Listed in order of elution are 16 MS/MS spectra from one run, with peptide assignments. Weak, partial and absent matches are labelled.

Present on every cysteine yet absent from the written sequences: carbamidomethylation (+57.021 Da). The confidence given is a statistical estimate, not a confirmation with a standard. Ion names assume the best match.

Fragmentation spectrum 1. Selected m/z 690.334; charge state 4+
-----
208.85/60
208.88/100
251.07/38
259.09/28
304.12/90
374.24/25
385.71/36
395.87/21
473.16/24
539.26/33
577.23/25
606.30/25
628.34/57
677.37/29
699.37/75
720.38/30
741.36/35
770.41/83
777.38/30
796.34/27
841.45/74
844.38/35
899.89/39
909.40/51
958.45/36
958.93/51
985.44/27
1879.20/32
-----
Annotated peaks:
374.24	y(3)
777.38	y(6)
844.38	y(13)++
628.34	b(6)
699.37	b(7)
770.41	b(8)
385.71	b(8)++
841.45	b(9)
899.89	y(14)-H2O++
985.44	y(16)-NH3++
606.30	b(12)-H2O++
Top candidate: LRDATAAAAVECQQHIEDCDKNIK as its M+2 isotope
Estimated confidence: 0.85
Close rivals: another sequence or form - 0.15
Bonds covered: 7 of 23 | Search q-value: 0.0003 | Order not fixed by the main ion series: L1-A6, V10-E11, C12-D18, C19-K21, N22-K24

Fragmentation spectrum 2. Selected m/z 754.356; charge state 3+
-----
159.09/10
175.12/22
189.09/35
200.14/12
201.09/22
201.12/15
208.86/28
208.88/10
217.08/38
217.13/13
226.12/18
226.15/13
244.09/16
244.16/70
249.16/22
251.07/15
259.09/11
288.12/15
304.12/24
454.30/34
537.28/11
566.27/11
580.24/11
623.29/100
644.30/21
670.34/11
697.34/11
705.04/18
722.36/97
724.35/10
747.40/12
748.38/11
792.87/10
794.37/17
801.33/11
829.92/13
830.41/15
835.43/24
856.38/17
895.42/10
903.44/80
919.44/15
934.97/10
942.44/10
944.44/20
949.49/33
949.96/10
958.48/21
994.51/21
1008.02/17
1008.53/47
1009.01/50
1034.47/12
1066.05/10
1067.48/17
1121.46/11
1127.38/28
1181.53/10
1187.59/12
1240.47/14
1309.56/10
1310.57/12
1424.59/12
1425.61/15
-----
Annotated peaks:
175.12	y(1)
566.27	y(4)
623.29	y(5)
722.36	y(6)
835.43	y(7)
949.49	y(8)
644.30	b(5)
856.38	b(7)
1067.48	b(9)
1181.53	b(10)
1310.57	b(11)
1424.59	b(12)
1034.47	b(18)-NH3++
249.16	a(2)
Top candidate: YLTEHPDPNNENIVGYNNR as its M+2 isotope
Estimated confidence: 0.99
Bonds covered: 10 of 18 | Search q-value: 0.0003 | Order not fixed by the main ion series: Y1-H5, P6-D7, P8-N9, Y16-N18

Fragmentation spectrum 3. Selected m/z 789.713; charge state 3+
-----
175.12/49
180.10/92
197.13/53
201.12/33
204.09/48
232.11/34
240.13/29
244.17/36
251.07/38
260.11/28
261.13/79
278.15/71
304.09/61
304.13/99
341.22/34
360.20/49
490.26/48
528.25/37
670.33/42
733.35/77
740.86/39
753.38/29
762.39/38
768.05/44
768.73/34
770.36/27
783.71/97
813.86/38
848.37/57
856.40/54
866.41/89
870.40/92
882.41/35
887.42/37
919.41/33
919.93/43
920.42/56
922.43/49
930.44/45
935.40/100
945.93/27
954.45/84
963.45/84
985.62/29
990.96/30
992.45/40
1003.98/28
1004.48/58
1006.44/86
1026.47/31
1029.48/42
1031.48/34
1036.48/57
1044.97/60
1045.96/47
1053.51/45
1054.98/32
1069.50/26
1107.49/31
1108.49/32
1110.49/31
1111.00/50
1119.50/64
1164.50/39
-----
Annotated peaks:
278.15	y(2)
528.25	y(4)
740.86	y(13)++
922.43	y(16)++
990.96	y(17)++
1026.47	y(18)++
1119.50	y(20)++
813.86	b(15)++
870.40	b(16)++
919.93	b(17)++
963.45	b(18)++
1044.97	b(19)++
1110.49	b(20)++
261.13	y(2)-NH3
1111.00	y(20)-NH3++
954.45	b(18)-H2O++
1036.48	b(19)-NH3++
783.71	p-NH3+++
920.42	b(17)++ iso1
Top candidate: KGEAHAYEGPRDEEGIVSYMK as its M+1 isotope
Estimated confidence: 0.99
Bonds covered: 11 of 20 | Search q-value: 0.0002 | Order not fixed by the main ion series: G2-E3, A6-E8, G9-G15

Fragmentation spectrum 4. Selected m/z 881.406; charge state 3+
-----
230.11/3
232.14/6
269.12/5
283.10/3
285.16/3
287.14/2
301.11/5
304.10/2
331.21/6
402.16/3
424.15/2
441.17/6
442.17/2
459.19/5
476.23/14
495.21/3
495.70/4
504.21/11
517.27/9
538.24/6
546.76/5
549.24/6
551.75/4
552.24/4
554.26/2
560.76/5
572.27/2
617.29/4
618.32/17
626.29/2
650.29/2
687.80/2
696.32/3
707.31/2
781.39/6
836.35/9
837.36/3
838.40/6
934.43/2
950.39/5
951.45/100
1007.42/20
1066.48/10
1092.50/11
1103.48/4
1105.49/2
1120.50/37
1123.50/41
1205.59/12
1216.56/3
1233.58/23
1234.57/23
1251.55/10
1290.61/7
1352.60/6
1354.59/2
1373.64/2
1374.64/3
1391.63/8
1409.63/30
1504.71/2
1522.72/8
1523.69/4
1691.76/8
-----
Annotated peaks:
232.14	y(2)
331.21	y(3)
517.27	y(5)
618.32	y(6)
781.39	y(7)
838.40	y(8)
951.45	y(9)
476.23	y(9)++
1066.48	y(10)
1123.50	y(11)
1251.55	y(12)
626.29	y(12)++
1352.60	y(13)
1409.63	y(14)
1522.72	y(15)
549.24	b(5)
650.29	b(6)
707.31	b(7)
836.35	b(8)
950.39	b(9)
1007.42	b(10)
504.21	b(10)++
1120.50	b(11)
560.76	b(11)++
1233.58	b(12)
617.29	b(12)++
1290.61	b(13)
696.32	b(14)++
1691.76	b(17)
934.43	y(9)-NH3
1105.49	y(11)-H2O
1391.63	y(14)-H2O
1504.71	y(15)-H2O
495.21	b(10)-H2O++
495.70	b(10)-NH3++
1103.48	b(11)-NH3
551.75	b(11)-H2O++
552.24	b(11)-NH3++
1216.56	b(12)-NH3
1373.64	b(14)-H2O
1374.64	b(14)-NH3
1092.50	a(11)
1205.59	a(12)
230.11	int TQ
269.12	int GTQ-H2O
283.10	int GEN-H2O
285.16	int NGL
287.14	int GTQ
301.11	int GEN
402.16	int TGEN
Top candidate: GYRGDTGENGLIGTQGDP(ox)GYTGEVGR
Estimated confidence: 0.75
Close rivals: another sequence or form - 0.25

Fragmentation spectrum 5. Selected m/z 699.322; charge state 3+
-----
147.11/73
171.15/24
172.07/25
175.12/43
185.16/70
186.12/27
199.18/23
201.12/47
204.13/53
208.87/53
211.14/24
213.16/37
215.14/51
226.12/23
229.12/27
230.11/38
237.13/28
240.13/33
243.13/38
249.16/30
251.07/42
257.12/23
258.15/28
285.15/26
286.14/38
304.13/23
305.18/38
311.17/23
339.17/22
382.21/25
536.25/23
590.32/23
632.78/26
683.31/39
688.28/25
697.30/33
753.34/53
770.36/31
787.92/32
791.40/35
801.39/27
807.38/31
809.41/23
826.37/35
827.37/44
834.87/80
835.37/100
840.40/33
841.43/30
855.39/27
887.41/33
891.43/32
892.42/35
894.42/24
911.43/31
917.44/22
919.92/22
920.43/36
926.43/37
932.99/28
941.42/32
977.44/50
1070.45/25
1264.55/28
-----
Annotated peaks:
147.11	y(1)
204.13	y(2)
305.18	y(3)
536.25	y(5)
683.31	y(6)
770.36	y(7)
827.37	y(8)
941.42	y(9)
1070.45	y(10)
1264.55	y(12)
632.78	y(12)++
697.30	y(13)++
835.37	y(15)++
920.43	y(17)++
977.44	y(18)++
257.12	b(3)
186.12	y(2)-H2O
688.28	y(13)-H2O++
826.37	y(15)-H2O++
911.43	y(17)-H2O++
230.11	int ATG
285.15	int NGL
Top candidate: AANGLYIEGHQ(deam)NGSFCATGK
Estimated confidence: 0.75
Close rivals: AANGLYIEGHQN(deam)GSFCATGK - 0.20

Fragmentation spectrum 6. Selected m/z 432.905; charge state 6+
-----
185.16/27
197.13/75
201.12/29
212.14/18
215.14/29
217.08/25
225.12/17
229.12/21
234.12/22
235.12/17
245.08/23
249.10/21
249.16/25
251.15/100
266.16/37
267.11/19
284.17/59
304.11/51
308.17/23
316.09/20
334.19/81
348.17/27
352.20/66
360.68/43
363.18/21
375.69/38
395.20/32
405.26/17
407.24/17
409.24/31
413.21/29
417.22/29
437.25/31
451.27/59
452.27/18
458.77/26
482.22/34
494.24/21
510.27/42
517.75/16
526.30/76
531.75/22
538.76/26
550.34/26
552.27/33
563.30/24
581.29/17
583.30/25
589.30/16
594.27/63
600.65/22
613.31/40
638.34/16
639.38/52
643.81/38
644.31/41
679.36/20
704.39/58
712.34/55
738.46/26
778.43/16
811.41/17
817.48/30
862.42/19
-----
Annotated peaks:
284.17	y(2)
413.21	y(3)
526.30	y(4)
639.38	y(5)
738.46	y(6)
778.43	y(13)++
600.65	y(15)+++
638.34	y(16)+++
251.15	b(2)
352.20	b(3)
451.27	b(4)
550.34	b(5)
266.16	y(2)-H2O
395.20	y(3)-H2O
334.19	b(3)-H2O
437.25	int HTVV
Top candidate: IHTVVELDENNKPHQVVILEHK as its M+1 isotope
Estimated confidence: 0.95
Bonds covered: 12 of 21 | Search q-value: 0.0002 | Order not fixed by the main ion series: I1-H2, D8-E9, N10-V16, H21-K22

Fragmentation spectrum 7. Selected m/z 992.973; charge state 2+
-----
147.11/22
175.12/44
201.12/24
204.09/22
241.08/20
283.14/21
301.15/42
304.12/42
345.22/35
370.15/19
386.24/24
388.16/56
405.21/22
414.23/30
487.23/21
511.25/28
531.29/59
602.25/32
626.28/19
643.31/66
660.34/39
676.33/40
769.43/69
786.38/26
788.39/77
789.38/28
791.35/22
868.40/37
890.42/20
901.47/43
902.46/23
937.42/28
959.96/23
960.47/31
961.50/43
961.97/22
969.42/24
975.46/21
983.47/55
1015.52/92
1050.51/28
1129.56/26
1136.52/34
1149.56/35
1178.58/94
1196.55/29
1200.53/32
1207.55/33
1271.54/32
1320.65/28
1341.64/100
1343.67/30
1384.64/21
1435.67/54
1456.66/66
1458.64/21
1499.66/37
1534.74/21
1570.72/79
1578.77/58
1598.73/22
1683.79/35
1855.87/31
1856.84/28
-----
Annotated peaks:
175.12	y(1)
345.22	y(3)
531.29	y(5)
660.34	y(6)
788.39	y(7)
901.47	y(8)
1015.52	y(9)
1178.58	y(10)
1341.64	y(11)
1456.66	y(12)
1570.72	y(13)
1683.79	y(14)
301.15	b(3)
414.23	b(4)
643.31	b(6)
969.42	b(8)
1196.55	b(10)
283.14	b(3)-H2O
511.25	b(5)-NH3
626.28	b(6)-NH3
868.40	b(15)-NH3++
386.24	a(4)
983.47	p-H2O++
Top candidate: KGDINDYYNIQEGELGR as its M+1 isotope
Estimated confidence: 0.99
Bonds covered: 12 of 16 | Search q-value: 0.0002 | Order not fixed by the main ion series: K1-D3, G13-E14, L15-G16

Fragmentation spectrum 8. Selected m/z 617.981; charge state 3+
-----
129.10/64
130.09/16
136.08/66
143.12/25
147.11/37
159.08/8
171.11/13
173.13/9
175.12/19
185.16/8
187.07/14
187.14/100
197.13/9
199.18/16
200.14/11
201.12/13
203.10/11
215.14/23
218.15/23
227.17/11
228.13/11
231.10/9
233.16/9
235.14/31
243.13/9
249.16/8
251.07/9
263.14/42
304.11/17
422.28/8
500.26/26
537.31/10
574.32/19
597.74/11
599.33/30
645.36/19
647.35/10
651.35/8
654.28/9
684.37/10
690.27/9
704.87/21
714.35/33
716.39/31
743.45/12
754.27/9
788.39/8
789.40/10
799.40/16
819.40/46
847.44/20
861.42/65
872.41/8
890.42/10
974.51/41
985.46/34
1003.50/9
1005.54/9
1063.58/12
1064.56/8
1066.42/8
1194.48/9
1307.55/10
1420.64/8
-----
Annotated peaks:
147.11	y(1)
574.32	y(5)
645.36	y(6)
716.39	y(7)
847.44	y(8)
819.40	b(7)
890.42	b(8)
1003.50	b(9)
129.10	y(1)-H2O
130.09	y(1)-NH3
788.39	y(15)-NH3++
872.41	b(8)-H2O
136.08	imm. Y
Top candidate: EKEPTYAALMAAGEQLK as its M+2 isotope
Estimated confidence: 0.90
Bonds covered: 7 of 16 | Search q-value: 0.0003 | Protein match: Dystonin (pdam_00009389, A0A3M6TLA7) | Order not fixed by the main ion series: E1-A7, G13-L16

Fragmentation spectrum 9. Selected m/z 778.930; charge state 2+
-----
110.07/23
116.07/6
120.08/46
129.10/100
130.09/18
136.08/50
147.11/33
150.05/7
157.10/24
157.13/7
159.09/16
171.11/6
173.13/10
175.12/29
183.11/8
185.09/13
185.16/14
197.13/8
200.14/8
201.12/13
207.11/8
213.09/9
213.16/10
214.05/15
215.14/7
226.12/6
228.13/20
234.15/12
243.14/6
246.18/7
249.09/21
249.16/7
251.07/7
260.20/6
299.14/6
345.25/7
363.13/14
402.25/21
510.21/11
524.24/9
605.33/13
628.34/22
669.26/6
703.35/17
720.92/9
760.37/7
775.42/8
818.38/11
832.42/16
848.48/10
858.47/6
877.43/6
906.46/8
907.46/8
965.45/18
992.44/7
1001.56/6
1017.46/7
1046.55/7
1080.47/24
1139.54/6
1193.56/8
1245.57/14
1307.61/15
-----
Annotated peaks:
147.11	y(1)
234.15	y(2)
720.92	y(13)++
213.09	b(2)
129.10	y(1)-H2O
130.09	y(1)-NH3
185.09	a(2)
110.07	imm. H
120.08	imm. F
Top candidate: DPTQLHFTVVALSK as its M+1 isotope
Estimated confidence: 0.65
Close rivals: another sequence or form - 0.35

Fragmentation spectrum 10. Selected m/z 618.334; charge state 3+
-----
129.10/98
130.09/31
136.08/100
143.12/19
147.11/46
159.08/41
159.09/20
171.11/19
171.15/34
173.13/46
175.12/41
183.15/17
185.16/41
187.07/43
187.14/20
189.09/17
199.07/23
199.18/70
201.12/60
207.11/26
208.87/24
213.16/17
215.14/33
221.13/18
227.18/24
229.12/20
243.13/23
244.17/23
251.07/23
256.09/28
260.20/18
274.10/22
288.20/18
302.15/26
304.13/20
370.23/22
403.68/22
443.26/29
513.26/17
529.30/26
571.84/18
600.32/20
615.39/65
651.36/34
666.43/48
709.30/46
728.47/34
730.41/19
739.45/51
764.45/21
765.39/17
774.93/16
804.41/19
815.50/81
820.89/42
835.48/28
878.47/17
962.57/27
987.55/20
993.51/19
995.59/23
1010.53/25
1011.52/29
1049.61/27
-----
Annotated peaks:
147.11	y(1)
651.36	y(5)
764.45	y(6)
835.48	y(7)
571.84	y(10)++
709.30	b(5)
403.68	b(6)++
129.10	y(1)-H2O
130.09	y(1)-NH3
136.08	imm. Y
Top candidate: NHYFFPPLAIYANRK as its M+2 isotope
Estimated confidence: 0.70
Close rivals: another sequence or form - 0.30

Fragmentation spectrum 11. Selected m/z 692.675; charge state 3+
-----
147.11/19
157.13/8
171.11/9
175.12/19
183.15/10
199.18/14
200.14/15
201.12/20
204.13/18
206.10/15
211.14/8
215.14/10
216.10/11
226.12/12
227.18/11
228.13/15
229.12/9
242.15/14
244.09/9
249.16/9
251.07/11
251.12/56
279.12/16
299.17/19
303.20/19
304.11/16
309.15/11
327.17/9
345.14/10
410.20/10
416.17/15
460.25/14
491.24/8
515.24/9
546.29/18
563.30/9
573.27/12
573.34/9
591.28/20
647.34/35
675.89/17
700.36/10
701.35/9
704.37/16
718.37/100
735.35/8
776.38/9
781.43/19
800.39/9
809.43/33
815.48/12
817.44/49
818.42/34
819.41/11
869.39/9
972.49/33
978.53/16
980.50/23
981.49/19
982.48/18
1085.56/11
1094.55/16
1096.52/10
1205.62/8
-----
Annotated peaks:
147.11	y(1)
204.13	y(2)
303.20	y(3)
546.29	y(5)
647.34	y(6)
718.37	y(7)
817.44	y(8)
980.50	y(9)
1094.55	y(10)
279.12	b(2)
869.39	b(8)
982.48	b(9)
1096.52	b(10)
700.36	y(7)-H2O
251.12	a(2)
226.12	int PAG
327.17	int PAGT
345.14	int TNE
416.17	int ATNE
591.28	int PAGTTY
Top candidate: MFPAGTTYLNYVATNEVGK
Estimated confidence: 0.85
Close rivals: another sequence or form - 0.15
Bonds covered: 11 of 18 | Order not fixed by the main ion series: M1-F2, P3-Y8, N15-E16

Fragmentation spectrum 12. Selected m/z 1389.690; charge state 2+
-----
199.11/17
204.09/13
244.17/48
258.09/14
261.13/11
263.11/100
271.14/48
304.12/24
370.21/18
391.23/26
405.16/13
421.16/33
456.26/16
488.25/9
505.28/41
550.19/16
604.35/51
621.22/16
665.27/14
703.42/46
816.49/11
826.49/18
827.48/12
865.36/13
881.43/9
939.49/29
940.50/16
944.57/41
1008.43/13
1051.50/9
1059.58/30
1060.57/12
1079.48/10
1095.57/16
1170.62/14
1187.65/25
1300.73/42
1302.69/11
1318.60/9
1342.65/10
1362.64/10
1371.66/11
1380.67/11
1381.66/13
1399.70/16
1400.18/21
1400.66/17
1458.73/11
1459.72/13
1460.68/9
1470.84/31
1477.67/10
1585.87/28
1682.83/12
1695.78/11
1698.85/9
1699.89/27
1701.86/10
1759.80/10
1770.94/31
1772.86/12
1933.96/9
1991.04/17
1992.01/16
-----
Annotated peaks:
244.17	y(2)
391.23	y(3)
505.28	y(4)
604.35	y(5)
703.42	y(6)
816.49	y(7)
944.57	y(9)
1059.58	y(10)
1187.65	y(11)
1300.73	y(12)
1470.84	y(14)
1585.87	y(15)
1699.89	y(16)
1770.94	y(17)
1991.04	y(19)
271.14	b(3)
370.21	b(4)
1008.43	b(10)
1079.48	b(11)
488.25	y(4)-NH3
1170.62	y(11)-NH3
1380.67	p-H2O++
Top candidate: GNVVEDSSGYANN(deam)GILQDGAIVVNFPK
Estimated confidence: 0.98
Bonds covered: 17 of 26 | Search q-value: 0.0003 | Order not fixed by the main ion series: G1-V3, E5-S8, G9-Y10, G14-I15, G19-A20, P26-K27

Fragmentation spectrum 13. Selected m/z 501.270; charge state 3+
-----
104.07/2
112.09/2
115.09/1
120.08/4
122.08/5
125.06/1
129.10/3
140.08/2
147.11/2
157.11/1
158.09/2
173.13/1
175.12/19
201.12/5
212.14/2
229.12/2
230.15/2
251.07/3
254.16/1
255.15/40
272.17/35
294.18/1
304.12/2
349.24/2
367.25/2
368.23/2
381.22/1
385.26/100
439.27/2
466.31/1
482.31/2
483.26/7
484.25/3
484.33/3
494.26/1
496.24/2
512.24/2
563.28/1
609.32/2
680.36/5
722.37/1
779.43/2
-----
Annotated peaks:
147.11	y(1)
294.18	y(2)
381.22	y(3)
496.24	y(4)
609.32	y(5)
680.36	y(6)
779.43	y(7)
512.24	b(5)
722.37	b(7)
129.10	y(1)-H2O
120.08	imm. F
Top candidate: GPEDLPLVAIDSFK as its M+1 isotope
Estimated confidence: 0.90
Bonds covered: 8 of 13 | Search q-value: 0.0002 | Order not fixed by the main ion series: G1-L5, P6-L7

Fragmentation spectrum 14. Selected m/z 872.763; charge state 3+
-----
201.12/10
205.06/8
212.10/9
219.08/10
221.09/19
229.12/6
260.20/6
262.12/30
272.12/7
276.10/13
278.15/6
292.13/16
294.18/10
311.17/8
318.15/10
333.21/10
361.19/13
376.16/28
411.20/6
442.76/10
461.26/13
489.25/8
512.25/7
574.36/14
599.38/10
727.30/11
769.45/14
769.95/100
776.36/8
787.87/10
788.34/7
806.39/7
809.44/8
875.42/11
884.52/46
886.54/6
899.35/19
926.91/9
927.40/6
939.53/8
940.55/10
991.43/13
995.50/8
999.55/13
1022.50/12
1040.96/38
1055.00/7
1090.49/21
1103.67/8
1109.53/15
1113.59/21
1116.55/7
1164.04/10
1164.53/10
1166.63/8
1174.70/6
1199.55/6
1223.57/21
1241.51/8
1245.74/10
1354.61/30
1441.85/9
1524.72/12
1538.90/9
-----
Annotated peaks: -
Top candidate: unassigned

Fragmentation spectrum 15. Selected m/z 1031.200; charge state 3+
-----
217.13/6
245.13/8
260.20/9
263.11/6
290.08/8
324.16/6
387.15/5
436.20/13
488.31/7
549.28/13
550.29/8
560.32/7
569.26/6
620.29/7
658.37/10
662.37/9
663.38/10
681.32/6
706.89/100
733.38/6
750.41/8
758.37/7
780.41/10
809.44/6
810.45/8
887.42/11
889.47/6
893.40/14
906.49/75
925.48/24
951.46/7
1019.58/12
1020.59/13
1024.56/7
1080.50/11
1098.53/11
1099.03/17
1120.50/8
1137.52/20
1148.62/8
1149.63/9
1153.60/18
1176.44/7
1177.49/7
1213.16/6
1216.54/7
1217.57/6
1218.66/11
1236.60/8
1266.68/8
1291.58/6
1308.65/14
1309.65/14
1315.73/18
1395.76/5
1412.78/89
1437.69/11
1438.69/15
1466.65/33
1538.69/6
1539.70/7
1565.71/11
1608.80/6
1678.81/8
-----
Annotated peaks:
260.20	y(2)
488.31	y(4)
750.41	y(6)
1315.73	y(12)
658.37	y(12)++
1412.78	y(13)
706.89	y(13)++
560.32	b(5)
951.46	b(9)
1080.50	b(10)
1137.52	b(11)
1236.60	b(12)
1466.65	b(14)
1565.71	b(15)
1678.81	b(16)
733.38	y(6)-NH3
1395.76	y(13)-NH3
1120.50	b(11)-NH3
387.15	int GVDD
681.32	int PSYLGY
Top candidate: VPSYLGYGNEGVDDVIPPGANLLFDVELK as its M+1 isotope
Estimated confidence: 0.90
Bonds covered: 12 of 28 | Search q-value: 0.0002 | Order not fixed by the main ion series: V1-L5, G6-N9, P18-L23, F24-D25, V26-E27, L28-K29

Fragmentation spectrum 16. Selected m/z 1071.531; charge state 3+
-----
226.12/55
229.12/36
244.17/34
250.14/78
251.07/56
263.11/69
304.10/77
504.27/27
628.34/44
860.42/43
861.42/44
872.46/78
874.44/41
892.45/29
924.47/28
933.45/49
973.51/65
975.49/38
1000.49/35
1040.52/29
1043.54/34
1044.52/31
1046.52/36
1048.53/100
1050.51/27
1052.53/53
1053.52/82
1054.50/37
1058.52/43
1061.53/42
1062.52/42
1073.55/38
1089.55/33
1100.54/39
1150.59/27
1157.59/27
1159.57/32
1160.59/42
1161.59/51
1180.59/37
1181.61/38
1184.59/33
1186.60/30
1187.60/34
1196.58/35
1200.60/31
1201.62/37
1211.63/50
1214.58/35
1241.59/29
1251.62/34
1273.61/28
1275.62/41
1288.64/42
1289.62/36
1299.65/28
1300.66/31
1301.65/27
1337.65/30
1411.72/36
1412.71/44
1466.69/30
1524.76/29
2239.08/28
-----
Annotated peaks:
1058.52	y(9)
1157.59	y(10)
924.47	b(8)
1241.59	b(21)++
1040.52	y(9)-H2O
1150.59	b(10)-NH3
1411.72	b(12)-H2O
1412.71	b(12)-NH3
1337.65	b(23)-H2O++
1466.69	b(25)-H2O++
Top candidate: CGTILKHNKDYVIYSNM(ox)VSEIPLEENK as its M+2 isotope
Estimated confidence: 0.45
Close rivals: SPHISHNISSVSTQRLASNAAIDEKYGDSK - 0.10; CGTILKHNKDYVIYSN(deam)M(ox)VSEIPLEENK as its M+1 isotope - 0.05; another sequence or form - 0.40

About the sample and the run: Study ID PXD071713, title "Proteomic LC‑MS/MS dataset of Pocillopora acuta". organism=Pocillopora acuta. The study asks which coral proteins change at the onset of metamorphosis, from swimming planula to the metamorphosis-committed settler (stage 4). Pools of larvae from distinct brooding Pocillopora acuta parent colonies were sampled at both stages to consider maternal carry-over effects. Sample conditions: material: whole larvae (pool of 10); time: stage 4 settler. The protease used was trypsin. The mass spectrometer used was Q Exactive HF, with HCD as the fragmentation method.